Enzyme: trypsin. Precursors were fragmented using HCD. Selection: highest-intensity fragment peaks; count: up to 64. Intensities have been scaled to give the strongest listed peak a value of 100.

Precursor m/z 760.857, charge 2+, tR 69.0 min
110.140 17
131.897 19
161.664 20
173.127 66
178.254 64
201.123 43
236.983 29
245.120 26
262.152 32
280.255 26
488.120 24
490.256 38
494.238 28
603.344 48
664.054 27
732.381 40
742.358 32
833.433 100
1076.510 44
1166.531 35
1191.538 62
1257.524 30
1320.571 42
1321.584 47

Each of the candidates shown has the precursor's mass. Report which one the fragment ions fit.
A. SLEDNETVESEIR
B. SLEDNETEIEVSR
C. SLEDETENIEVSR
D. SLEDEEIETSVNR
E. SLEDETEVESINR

Candidate B. Matched fragment ions of the b and y series: 6 for A, 9 for B, 7 for C, 4 for D and 4 for E.

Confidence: very high, 99%
Assigned peaks: a2+ = 173.127 | b2+ = 201.123 | y2-NH3+ = 245.120 | y2+ = 262.152 | y4+ = 490.256 | y5+ = 603.344 | y6+ = 732.381 | y7+ = 833.433 | y9+ = 1076.510 | y10+ = 1191.538 | y11+ = 1320.571 | y11+ M+1 = 1321.584